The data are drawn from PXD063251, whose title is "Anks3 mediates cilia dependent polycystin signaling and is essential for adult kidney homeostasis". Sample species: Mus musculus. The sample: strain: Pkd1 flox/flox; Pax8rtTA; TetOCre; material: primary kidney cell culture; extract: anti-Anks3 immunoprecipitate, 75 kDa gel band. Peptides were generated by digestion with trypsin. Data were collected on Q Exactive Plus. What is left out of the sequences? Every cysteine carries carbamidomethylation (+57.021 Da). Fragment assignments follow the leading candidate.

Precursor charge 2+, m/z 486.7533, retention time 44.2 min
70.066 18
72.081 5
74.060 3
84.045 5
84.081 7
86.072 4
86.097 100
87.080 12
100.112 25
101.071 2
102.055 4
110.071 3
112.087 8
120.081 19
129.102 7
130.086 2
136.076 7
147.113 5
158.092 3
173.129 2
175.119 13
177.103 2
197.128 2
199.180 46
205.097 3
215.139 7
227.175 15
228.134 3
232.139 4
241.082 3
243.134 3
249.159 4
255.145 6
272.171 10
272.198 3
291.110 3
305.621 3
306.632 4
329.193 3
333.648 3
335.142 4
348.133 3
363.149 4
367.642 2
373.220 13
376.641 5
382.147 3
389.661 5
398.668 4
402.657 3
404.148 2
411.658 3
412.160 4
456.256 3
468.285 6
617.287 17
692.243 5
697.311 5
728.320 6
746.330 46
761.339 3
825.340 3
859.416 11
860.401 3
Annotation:
70.066: immonium P
74.060: immonium T
84.045: immonium E-H2O
86.097: immonium L/I
102.055: immonium E
112.087: immonium R-NH3
158.092: y1-NH3
175.119: y1
199.180: a2
215.139: internal LE-CO
227.175: b2
243.134: internal LE
255.145: y2-NH3
272.171: y2
373.220: y3
617.287: y5
728.320: y6-H2O
746.330: y6
859.416: y7
Proposed sequence: LLEEDTPR
Confidence in the match: almost certain, 99%
PTMs: none
Elemental formula: C41H69N11O16
Theoretical neutral mass: 971.4924 Da
Matched intensity: 61%
Protein match: Supervillin (Svil, Q8K4L3)
Residues: 34-41
Measured neutral mass: 971.492 Da
Order not shown by the fragments: E4-D5